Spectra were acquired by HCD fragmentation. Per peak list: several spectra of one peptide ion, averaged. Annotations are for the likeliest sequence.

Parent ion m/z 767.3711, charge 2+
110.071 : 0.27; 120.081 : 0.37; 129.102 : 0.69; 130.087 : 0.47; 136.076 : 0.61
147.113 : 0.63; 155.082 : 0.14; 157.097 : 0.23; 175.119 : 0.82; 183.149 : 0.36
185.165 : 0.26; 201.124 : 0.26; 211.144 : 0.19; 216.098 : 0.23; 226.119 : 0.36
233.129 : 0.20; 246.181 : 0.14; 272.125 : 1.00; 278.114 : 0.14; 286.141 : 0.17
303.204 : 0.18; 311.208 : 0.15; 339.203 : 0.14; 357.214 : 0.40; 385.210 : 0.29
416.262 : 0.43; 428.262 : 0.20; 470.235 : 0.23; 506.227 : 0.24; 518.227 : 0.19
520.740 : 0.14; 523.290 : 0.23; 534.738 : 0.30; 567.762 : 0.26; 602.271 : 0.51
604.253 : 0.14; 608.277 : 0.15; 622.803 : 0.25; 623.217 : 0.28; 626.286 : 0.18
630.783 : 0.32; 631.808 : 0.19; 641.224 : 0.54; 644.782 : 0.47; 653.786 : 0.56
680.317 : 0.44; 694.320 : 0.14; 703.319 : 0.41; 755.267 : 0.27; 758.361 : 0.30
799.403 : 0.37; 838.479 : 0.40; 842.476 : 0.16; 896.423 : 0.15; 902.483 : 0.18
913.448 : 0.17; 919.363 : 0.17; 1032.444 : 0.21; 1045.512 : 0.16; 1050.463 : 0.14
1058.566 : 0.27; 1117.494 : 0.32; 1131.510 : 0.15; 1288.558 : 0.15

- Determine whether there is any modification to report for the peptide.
  Affirmative: a potassium ion in place of a proton on D9.

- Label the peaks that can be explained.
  [(147.113, "y1+ +K"), (246.181, "y2+ +V"), (303.204, "y3+ +G"), (523.290, "y5+ +GY"), (1050.463, "y9+"), (631.808, "y11++ +IV"), (157.097, "b2+ +VG"), (272.125, "b3+ +D"), (385.210, "b4+ +I"), (1288.558, "b12+"), (130.087, "y1-NH3+"), (919.363, "y8-H2O+"), (1032.444, "y9-H2O+"), (1131.510, "y10-H2O+"), (622.803, "y11-H2O++"), (680.317, "y12-H2O++"), (129.102, "a2+"), (357.214, "a4+"), (758.361, "parent-H2O++"), (278.114, "int GYG"), (286.141, "int GDI"), (120.081, "Imm-F"), (136.076, "Imm-Y")]

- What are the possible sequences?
  VGDIVIFNDGYGVK plus a potassium ion in place of a proton (+37.956 Da), site not determined
Match confidence: 99%

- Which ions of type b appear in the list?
  b2, b3, b4 and b12.

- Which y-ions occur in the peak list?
  y1, y2, y3, y5, y9 and y11.

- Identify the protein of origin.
  Co-chaperonin GroES (groES, P0A6F9), residues 61 to 74.